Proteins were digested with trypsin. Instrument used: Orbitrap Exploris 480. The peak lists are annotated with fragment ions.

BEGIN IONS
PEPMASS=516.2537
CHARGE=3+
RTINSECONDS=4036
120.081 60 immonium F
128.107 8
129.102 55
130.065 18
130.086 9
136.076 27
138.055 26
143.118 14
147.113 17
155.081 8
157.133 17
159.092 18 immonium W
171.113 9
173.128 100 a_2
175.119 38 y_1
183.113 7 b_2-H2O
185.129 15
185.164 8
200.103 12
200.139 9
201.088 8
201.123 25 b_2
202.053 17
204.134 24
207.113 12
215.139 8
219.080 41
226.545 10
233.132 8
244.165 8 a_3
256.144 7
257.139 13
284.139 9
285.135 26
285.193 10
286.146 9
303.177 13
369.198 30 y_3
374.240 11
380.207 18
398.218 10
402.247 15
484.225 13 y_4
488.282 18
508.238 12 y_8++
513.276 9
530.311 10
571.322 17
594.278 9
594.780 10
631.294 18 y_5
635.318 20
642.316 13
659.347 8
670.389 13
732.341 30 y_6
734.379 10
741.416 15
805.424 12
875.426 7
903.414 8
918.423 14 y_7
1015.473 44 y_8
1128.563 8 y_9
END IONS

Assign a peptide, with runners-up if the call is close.
TVAM(ox)LPWTFDGHR 0.99

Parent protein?
Glutamine synthetase (Ferpe_0791, H9UBL4), residues 79 to 91.